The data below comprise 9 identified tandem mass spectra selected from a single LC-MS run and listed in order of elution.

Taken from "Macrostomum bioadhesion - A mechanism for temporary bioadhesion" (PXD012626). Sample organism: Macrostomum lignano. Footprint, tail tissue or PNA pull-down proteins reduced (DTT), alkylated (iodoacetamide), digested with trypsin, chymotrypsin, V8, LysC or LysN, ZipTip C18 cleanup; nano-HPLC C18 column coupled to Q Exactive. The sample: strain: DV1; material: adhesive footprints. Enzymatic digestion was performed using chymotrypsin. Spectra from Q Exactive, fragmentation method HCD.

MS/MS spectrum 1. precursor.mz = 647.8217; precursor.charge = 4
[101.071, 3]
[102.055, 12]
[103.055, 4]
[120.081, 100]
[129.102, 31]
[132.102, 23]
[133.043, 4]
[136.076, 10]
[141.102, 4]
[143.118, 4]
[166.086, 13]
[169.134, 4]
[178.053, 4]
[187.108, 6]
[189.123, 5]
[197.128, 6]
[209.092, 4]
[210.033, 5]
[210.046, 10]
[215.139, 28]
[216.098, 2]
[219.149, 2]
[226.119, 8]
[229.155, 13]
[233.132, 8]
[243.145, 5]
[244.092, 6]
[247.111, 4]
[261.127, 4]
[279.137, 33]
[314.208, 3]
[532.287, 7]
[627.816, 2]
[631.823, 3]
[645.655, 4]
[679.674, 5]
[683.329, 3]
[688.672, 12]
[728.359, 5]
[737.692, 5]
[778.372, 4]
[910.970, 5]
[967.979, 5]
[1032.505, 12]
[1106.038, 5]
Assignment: KNKYEDEINKRTTAENEFVM[Oxidation]L
How sure: probable, 90%
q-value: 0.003; Organism: Homo sapiens; Neutral mass: 2587.258 Da
Assignments: [(102.055, "E immonium"), (120.081, "F immonium"), (132.102, "y1+"), (136.076, "Y immonium"), (215.139, "y2-CH4SO+"), (216.098, "int. EN-CO"), (226.119, "b2-NH3+"), (243.145, "b2+"), (244.092, "int. EN"), (247.111, "int. VM[Oxidation]"), (261.127, "y2-H2O+"), (279.137, "y2+"), (314.208, "y3-CH4SO+"), (631.823, "b10++"), (645.655, "b16+++"), (688.672, "b17+++"), (737.692, "b18+++"), (778.372, "b6+"), (967.979, "b16++"), (1032.505, "b17++"), (1106.038, "b18++")]

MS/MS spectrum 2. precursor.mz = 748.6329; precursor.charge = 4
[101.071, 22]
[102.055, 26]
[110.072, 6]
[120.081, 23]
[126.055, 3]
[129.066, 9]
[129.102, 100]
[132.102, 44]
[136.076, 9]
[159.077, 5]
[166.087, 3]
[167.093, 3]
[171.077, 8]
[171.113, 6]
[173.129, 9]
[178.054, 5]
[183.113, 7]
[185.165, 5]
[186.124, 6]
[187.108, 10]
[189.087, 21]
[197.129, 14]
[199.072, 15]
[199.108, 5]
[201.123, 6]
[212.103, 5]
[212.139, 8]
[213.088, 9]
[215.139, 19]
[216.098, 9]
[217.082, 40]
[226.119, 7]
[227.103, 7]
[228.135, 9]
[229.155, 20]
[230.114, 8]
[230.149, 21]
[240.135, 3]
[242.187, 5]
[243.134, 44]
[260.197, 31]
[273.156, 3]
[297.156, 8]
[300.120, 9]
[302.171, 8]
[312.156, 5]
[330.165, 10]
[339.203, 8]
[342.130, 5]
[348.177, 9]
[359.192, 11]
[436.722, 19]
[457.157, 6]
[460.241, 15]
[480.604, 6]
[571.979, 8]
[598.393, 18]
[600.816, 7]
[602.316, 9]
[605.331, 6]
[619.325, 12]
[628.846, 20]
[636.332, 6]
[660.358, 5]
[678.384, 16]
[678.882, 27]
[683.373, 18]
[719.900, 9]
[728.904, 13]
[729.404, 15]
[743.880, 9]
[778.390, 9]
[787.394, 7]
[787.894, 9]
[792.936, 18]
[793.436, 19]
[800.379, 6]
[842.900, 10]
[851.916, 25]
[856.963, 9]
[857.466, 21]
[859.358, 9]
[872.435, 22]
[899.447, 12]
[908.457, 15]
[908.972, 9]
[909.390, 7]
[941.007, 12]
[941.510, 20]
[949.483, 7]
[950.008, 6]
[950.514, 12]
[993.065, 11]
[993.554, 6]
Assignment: TKTEELNREVATNSELVQSGKSEISEL
How sure: probable, 90%
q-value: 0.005; Organism: Homo sapiens; Neutral mass: 2990.502 Da
Assignments: [(101.071, "Q immonium"), (102.055, "E immonium"), (132.102, "y1+"), (212.139, "b2-H2O+"), (230.149, "b2+"), (243.134, "y2-H2O+"), (273.156, "int. SGK"), (330.165, "y3-H2O+"), (348.177, "y3+"), (359.192, "int. KTE"), (460.241, "b4+"), (600.816, "b10++"), (636.332, "b11++"), (743.880, "b13++"), (778.390, "b14-H2O++"), (787.394, "b14++"), (787.894, "b14++ iso1"), (851.916, "b15++"), (899.447, "b16-H2O++"), (908.457, "b16++"), (949.483, "y9+")]

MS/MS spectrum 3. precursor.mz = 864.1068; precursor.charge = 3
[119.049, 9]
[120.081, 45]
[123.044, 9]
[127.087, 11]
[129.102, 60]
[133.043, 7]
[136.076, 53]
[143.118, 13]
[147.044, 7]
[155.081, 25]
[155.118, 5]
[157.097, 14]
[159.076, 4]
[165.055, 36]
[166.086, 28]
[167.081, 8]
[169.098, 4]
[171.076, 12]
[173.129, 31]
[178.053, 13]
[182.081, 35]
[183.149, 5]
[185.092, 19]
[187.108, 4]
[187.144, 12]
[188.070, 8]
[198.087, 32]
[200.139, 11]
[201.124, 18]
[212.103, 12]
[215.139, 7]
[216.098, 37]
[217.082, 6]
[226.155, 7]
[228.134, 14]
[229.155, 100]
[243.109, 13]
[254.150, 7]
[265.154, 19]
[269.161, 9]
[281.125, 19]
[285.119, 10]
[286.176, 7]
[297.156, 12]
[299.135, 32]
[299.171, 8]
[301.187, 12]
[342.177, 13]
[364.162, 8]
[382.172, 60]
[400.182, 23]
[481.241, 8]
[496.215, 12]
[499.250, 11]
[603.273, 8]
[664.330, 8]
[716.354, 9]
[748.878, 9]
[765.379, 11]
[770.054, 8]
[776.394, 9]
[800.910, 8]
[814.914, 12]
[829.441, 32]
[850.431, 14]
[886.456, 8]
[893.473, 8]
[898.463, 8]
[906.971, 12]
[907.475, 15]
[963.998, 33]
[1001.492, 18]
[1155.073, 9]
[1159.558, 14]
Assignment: TDTERLIGDSAKNQVALNPSNTVF
How sure: secure, 99%
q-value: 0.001; Neutral mass: 2589.299 Da
Assignments: [(120.081, "F immonium"), (166.086, "y1+"), (217.082, "b2+"), (265.154, "y2+"), (281.125, "int. NPS-H2O"), (299.135, "int. NPS"), (299.171, "int. QVA"), (342.177, "int. NQV"), (400.182, "int. PSNT"), (499.250, "int. PSNTV"), (603.273, "b5+"), (664.330, "y6+"), (716.354, "b6+"), (765.379, "b14++"), (814.914, "b15++"), (829.441, "b7+"), (850.431, "b16++"), (886.456, "b8+"), (898.463, "b17-NH3++"), (906.971, "b17++"), (907.475, "b17++ iso1"), (963.998, "b18++"), (1001.492, "b9+"), (1155.073, "b22-NH3++"), (1159.558, "b11+")]

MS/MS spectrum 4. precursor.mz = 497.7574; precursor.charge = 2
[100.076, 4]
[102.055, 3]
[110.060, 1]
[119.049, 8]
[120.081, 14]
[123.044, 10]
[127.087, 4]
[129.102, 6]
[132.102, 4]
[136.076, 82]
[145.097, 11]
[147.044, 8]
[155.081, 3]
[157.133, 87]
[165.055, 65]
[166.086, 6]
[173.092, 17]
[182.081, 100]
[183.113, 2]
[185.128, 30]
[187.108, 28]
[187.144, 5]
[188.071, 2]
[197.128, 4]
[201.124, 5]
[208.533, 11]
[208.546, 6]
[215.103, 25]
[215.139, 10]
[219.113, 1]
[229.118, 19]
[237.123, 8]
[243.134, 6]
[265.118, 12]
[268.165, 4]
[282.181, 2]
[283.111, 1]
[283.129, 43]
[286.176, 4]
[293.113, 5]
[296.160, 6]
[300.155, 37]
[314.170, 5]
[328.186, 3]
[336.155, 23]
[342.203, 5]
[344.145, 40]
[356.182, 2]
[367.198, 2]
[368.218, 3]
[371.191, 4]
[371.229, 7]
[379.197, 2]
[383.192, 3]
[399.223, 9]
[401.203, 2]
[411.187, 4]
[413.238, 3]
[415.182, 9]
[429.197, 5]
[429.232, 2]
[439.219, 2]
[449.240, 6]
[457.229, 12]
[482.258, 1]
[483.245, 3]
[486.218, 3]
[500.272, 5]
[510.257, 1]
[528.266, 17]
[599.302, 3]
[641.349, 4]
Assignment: ALDVEIATY
How sure: secure, 98%
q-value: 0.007; Neutral mass: 993.500 Da
Assignments: [(102.055, "E immonium"), (136.076, "Y immonium"), (145.097, "int. AT-CO"), (155.081, "int. AT-H2O"), (157.133, "a2+"), (173.092, "int. AT"), (182.081, "y1+"), (185.128, "b2+"), (187.108, "int. DV-CO"), (201.124, "int. LD-CO"), (215.103, "int. DV"), (215.139, "int. EI-CO"), (229.118, "int. LD"), (243.134, "int. EI"), (265.118, "y2-H2O+"), (268.165, "int. IAT-H2O"), (283.129, "y2+"), (286.176, "int. IAT"), (296.160, "int. EIA-H2O"), (300.155, "b3+"), (314.170, "int. EIA"), (328.186, "int. LDV"), (336.155, "y3-H2O+"), (342.203, "int. VEI"), (344.145, "int. DVE"), (371.229, "a4+"), (399.223, "b4+"), (413.238, "int. VEIA"), (449.240, "y4-H2O+"), (457.229, "int. LDVE"), (500.272, "a5+"), (510.257, "b5-H2O+"), (528.266, "b5+"), (641.349, "b6+")]

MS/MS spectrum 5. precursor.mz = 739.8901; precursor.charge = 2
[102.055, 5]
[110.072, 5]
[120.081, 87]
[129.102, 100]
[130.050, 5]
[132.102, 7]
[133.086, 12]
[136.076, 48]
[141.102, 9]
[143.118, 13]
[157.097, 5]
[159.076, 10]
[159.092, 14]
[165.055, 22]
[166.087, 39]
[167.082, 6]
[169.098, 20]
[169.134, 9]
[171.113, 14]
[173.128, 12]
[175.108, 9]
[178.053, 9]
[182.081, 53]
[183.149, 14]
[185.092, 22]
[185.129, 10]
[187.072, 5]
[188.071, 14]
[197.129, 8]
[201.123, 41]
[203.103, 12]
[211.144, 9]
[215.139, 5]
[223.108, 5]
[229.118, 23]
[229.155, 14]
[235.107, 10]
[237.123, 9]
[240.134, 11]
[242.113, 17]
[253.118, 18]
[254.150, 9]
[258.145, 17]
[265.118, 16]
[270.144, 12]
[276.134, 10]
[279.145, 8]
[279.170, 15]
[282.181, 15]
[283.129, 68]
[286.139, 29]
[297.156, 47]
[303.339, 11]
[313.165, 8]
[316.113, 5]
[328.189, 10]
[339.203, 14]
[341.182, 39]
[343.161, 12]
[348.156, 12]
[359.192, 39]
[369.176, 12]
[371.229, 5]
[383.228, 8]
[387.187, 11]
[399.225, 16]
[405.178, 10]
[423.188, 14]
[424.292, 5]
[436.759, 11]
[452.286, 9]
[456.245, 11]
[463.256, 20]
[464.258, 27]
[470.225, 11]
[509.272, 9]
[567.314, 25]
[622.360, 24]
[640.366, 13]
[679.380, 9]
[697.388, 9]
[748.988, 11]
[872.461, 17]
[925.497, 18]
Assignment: [Acetyl]-SKTPAIGIDLGTTY
How sure: secure, 98%
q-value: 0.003; Neutral mass: 1477.766 Da
Assignments: [(102.055, "a1+"), (130.050, "b1+"), (136.076, "Y immonium"), (182.081, "y1+"), (240.134, "b2-H2O+"), (258.145, "b2+"), (265.118, "y2-H2O+"), (270.144, "int. TPA"), (282.181, "int. PAI"), (283.129, "y2+"), (286.139, "int. GID"), (339.203, "int. PAIG"), (341.182, "b3-H2O+"), (359.192, "b3+"), (383.228, "int. TPAI"), (387.187, "int. DLGT"), (399.225, "int. IGID"), (423.188, "y4-H2O+"), (452.286, "int. PAIGI"), (456.245, "b4+"), (463.256, "b9++"), (509.272, "b5-H2O+"), (567.314, "int. PAIGID"), (622.360, "b6-H2O+"), (640.366, "b6+"), (679.380, "b7-H2O+"), (697.388, "b7+"), (925.497, "b9+")]

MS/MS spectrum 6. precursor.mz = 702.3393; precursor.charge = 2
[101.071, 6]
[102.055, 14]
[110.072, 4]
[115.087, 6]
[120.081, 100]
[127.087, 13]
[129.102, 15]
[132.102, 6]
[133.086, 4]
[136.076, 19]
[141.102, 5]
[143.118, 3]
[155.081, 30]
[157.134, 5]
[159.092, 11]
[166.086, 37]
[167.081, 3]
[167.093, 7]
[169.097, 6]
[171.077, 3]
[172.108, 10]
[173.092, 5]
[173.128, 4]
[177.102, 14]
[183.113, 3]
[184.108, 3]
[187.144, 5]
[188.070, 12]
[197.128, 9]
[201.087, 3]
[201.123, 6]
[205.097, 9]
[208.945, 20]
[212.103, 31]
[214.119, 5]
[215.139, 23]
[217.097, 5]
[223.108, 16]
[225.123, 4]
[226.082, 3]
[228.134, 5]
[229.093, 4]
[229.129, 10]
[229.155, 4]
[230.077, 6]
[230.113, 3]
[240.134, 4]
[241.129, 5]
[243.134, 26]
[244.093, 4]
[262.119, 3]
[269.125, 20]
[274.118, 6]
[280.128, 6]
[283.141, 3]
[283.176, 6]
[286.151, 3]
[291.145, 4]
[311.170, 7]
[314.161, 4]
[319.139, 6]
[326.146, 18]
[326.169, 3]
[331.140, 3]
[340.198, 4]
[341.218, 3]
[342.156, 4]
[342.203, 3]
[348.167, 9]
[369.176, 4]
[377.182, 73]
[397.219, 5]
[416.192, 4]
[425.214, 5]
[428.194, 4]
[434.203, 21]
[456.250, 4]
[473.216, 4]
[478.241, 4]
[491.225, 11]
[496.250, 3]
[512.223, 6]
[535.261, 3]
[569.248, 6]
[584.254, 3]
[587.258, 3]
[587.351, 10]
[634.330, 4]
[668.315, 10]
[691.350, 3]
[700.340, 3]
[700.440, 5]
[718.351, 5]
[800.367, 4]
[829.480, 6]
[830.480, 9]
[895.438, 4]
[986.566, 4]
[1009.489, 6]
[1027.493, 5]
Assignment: GGFGGPGGVGGLGGPGGF
How sure: secure, 99%
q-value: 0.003; Organism: Homo sapiens; Neutral mass: 1402.664 Da
Assignments: [(120.081, "F immonium"), (166.086, "y1+"), (205.097, "y2-H2O+"), (212.103, "int. GGP"), (214.119, "int. GGV"), (223.108, "y2+"), (228.134, "int. GGL"), (262.119, "b3+"), (269.125, "int. GGPG"), (280.128, "y3+"), (291.145, "a4+"), (311.170, "int. PGGV"), (319.139, "b4+"), (377.182, "y4+"), (425.214, "int. PGGVGG"), (434.203, "y5+"), (473.216, "b6+"), (491.225, "y6+"), (512.223, "b7-H2O+"), (569.248, "b8-H2O+"), (587.258, "b8+"), (668.315, "b9-H2O+"), (718.351, "y9+"), (800.367, "b11+"), (895.438, "b12-H2O+"), (1009.489, "b14-H2O+"), (1027.493, "b14+")]

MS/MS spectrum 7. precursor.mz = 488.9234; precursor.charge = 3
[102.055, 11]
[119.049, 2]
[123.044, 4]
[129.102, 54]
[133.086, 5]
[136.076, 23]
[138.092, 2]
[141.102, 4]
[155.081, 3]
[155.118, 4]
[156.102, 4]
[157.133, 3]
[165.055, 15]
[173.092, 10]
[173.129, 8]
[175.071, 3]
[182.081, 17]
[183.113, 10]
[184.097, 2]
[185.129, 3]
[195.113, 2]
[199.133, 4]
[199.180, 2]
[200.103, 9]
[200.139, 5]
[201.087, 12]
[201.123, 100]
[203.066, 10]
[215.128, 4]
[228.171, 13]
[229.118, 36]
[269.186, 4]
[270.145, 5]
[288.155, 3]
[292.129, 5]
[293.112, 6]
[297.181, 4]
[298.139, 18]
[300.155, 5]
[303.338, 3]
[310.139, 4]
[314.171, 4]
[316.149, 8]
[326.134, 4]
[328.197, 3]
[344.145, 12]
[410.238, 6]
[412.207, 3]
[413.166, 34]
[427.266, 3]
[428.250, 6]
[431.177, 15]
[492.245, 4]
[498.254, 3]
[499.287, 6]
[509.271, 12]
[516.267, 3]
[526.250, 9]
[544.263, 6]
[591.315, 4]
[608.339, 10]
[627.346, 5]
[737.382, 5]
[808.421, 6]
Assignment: DLDSIIAEVKAQY
How sure: secure, 99%
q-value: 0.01; Neutral mass: 1463.748 Da
Assignments: [(102.055, "E immonium"), (136.076, "Y immonium"), (157.133, "int. IA-CO"), (173.092, "int. AE-CO"), (175.071, "int. DS-CO"), (182.081, "y1+"), (185.129, "int. IA"), (200.103, "int. AQ"), (200.139, "int. KA"), (201.087, "int. AE"), (201.123, "a2+"), (203.066, "int. DS"), (228.171, "int. VK"), (229.118, "b2+"), (292.129, "y2-H2O+"), (293.112, "y2-NH3+"), (300.155, "int. AEV"), (310.139, "y2+"), (314.171, "int. IAE"), (316.149, "a3+"), (326.134, "b3-H2O+"), (328.197, "int. KAQ"), (344.145, "b3+"), (413.166, "b4-H2O+"), (427.266, "int. VKAQ"), (428.250, "int. AEVK"), (431.177, "b4+"), (492.245, "y4-NH3+"), (509.271, "y4+"), (516.267, "a5+"), (526.250, "b5-H2O+"), (544.263, "b5+"), (591.315, "y5-NH3+"), (608.339, "y5+"), (737.382, "y6+"), (808.421, "y7+")]

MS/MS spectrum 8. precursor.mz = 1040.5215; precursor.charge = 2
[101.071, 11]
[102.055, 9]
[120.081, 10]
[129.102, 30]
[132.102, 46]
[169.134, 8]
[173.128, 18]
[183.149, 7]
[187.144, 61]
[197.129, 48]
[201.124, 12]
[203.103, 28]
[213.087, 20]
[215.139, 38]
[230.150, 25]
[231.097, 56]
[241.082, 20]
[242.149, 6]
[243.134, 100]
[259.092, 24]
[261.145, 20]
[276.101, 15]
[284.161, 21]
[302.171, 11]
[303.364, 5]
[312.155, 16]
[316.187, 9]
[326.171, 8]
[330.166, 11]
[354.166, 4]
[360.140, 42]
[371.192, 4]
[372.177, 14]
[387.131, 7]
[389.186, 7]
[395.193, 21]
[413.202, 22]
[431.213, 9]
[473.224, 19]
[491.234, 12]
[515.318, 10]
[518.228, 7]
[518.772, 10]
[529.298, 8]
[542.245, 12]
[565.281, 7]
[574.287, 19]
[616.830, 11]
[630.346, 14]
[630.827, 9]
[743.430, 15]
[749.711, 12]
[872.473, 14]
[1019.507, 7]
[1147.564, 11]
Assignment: TLTKADLEM[Oxidation]QIESLTEEL
How sure: secure, 99%
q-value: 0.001; Organism: Homo sapiens; Neutral mass: 2079.028 Da
Assignments: [(101.071, "Q immonium"), (102.055, "E immonium"), (132.102, "y1+"), (173.128, "int. SL-CO"), (187.144, "a2+"), (197.129, "b2-H2O+"), (201.124, "int. SL"), (203.103, "int. TE-CO"), (213.087, "int. TE-H2O"), (215.139, "b2+"), (230.150, "int. TK"), (231.097, "int. TE"), (241.082, "int. EE-H2O"), (242.149, "int. QI"), (243.134, "y2-H2O+"), (259.092, "int. EE"), (261.145, "y2+"), (276.101, "int. M[Oxidation]Q"), (284.161, "int. SLT-H2O"), (302.171, "int. SLT"), (312.155, "int. IES-H2O"), (316.187, "b3+"), (330.166, "int. IES"), (360.140, "int. TEE"), (371.192, "int. QIE"), (372.177, "y3-H2O+"), (389.186, "int. M[Oxidation]QI"), (431.213, "int. ESLT"), (473.224, "y4-H2O+"), (491.234, "y4+"), (515.318, "b5+"), (518.228, "int. LEM[Oxidation]Q"), (565.281, "b10-H2O++"), (574.287, "b10++"), (630.346, "b6+"), (630.827, "b11++"), (743.430, "b7+"), (872.473, "b8+"), (1019.507, "b9+"), (1147.564, "b10+")]

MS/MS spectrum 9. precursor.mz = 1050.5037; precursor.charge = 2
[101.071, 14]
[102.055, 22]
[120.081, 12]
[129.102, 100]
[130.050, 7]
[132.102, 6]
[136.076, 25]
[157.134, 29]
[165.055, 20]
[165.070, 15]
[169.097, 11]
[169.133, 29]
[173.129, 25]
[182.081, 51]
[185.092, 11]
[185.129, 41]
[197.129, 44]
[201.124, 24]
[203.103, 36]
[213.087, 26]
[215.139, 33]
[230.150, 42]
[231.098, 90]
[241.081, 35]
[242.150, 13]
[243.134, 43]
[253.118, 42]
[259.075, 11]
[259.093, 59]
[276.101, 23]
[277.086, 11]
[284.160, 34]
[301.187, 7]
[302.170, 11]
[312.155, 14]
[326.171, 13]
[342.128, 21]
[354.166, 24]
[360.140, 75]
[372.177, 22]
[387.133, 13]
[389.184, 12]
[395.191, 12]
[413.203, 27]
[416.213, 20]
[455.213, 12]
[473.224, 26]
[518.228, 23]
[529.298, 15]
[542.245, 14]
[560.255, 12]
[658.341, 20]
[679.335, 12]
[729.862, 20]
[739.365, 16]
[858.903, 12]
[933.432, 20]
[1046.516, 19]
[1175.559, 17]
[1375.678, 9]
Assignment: TKADLEM[Oxidation]QIESLTEELAY
How sure: secure, 99%
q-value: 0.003; Organism: Homo sapiens; Neutral mass: 2098.993 Da
Assignments: [(101.071, "Q immonium"), (102.055, "E immonium"), (136.076, "Y immonium"), (182.081, "y1+"), (230.150, "b2+"), (253.118, "y2+"), (284.160, "b3-NH3+"), (301.187, "b3+"), (302.170, "int. SLT"), (342.128, "int. TEE-H2O"), (354.166, "int. EEL-H2O"), (360.140, "int. TEE"), (372.177, "int. EEL"), (389.184, "int. M[Oxidation]QI"), (416.213, "b4+"), (473.224, "int. LTEE"), (518.228, "int. LEM[Oxidation]Q"), (529.298, "b5+"), (658.341, "b6+"), (679.335, "b12-H2O++"), (729.862, "b13-H2O++"), (858.903, "b15-H2O++"), (933.432, "b8+"), (1046.516, "b9+"), (1175.559, "b10+"), (1375.678, "b12+")]